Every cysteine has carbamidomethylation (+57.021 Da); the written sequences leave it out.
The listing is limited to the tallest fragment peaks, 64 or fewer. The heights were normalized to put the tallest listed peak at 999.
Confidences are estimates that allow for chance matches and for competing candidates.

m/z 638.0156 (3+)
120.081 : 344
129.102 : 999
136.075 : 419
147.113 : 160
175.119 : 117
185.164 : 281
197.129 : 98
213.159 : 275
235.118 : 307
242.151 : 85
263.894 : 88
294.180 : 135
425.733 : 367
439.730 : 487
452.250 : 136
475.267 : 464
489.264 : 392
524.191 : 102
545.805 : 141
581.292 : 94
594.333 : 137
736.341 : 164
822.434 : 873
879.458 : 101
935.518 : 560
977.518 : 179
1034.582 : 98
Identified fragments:
147.113	y1+ +K
294.180	y2+ +F
452.250	y4+ +SA
581.292	y5+ +E
822.434	y8+ +GAL
935.518	y9+ +I
1034.582	y10+ +V
439.730	b7++
977.518	b8+ +V
489.264	b8++
545.805	b9++ +I
129.102	y1-H2O+
185.164	int(LV-CO)
213.159	int(LV)
235.118	int(PH)
242.151	int(IGA)
524.191	int(PHEC)
736.341	int(PHECLV)
120.081	imm F
Call: KIPHECLVIGALESAFK - 90%
Molecular formula: C87H142N22O24S | Theoretical neutral mass: 1911.0288 Da | Precursor error: -2.0 ppm | Matched intensity: 76% | From protein: Protein phosphatase 1H (Ppm1h, Q3UYC0) | Residues the ladder does not order: K1-L7, G10-L12, S14-A15

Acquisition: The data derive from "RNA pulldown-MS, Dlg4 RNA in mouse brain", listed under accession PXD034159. The biological material was derived from Mus musculus. Experimental condition: material: brain lysate; extract: RNA pulldown eluate (biotin elution). Digest: trypsin. Acquired on Q Exactive HF.